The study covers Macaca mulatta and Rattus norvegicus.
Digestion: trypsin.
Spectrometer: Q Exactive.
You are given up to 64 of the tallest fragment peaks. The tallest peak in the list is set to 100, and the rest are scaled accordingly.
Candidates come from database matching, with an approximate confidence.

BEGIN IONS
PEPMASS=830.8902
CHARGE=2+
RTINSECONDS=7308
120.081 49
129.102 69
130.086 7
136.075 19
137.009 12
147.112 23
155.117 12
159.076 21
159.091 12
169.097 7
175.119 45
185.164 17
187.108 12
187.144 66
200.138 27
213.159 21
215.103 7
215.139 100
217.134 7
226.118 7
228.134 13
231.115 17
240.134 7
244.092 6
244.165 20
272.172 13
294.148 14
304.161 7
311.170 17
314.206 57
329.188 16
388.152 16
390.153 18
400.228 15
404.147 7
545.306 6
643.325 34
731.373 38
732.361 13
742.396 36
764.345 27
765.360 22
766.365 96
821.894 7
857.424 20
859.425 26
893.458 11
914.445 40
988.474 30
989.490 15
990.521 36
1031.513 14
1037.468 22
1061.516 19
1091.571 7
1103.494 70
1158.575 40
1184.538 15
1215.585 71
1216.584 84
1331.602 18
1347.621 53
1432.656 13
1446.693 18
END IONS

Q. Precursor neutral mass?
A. The calculation (m/z − 1.00728) × 2 returns 1659.766 Da.

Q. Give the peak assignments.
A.
175.119 → y1
272.172 → y2
329.188 → y3
400.228 → y4
643.325 → y6
742.396 → y7
857.424 → y8
914.445 → y9
1061.516 → y10
1158.575 → y11
1215.585 → y12
159.076 → b2
226.118 → internal AGP
244.092 → internal GEG
120.081 → imm F
159.091 → imm W
1216.584 → y12 iso1

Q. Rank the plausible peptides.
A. SATGEGPFGDVGWAGPR (very high)

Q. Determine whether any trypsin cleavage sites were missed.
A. It has none.